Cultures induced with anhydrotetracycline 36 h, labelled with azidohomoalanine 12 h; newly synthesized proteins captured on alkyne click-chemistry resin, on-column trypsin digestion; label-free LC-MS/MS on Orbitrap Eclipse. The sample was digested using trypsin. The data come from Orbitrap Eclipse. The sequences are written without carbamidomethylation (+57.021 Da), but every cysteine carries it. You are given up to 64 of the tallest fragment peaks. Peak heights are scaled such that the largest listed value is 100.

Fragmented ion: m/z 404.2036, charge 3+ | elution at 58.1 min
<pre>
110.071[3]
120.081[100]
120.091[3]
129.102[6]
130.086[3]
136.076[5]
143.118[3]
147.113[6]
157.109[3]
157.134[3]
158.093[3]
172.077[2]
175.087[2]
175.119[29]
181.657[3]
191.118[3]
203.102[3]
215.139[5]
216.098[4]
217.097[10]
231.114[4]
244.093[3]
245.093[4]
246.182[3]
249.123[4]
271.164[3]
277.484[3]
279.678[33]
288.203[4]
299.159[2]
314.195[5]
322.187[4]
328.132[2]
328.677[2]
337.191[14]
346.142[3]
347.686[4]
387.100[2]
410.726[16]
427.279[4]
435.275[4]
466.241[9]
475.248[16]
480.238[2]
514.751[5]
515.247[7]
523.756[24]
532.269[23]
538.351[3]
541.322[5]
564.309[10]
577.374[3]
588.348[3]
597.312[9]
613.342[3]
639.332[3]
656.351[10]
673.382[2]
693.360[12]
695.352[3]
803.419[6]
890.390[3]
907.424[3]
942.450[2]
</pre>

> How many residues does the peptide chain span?
The peptide is 9 residues long.

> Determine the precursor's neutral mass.
1209.589 Da, where the mass equals 3 times (m/z − 1.00728).

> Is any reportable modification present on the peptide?
None to report.

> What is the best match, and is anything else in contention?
{"FNEFDNLRR": "very high"}

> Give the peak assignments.
120.081 -> imm(F) | 279.678 -> y4(2+) | 175.119 -> y1 | 523.756 -> y8-17(2+) | 532.269 -> y8(2+) | 475.248 -> y7(2+) | 410.726 -> y6(2+) | 337.191 -> y5(2+) | 656.351 -> y5-17 | 466.241 -> y7-18(2+) | 803.419 -> y6-17 | 541.322 -> y4-17 | 314.195 -> y2-17 | 245.093 -> b2-17 | 216.098 -> internal NE-28 | 427.279 -> y3-17 | 158.093 -> y1-17 | 244.093 -> internal NE | 271.164 -> y4-17(2+) | 157.109 -> y1-18 | 328.677 -> y5-17(2+) | 673.382 -> y5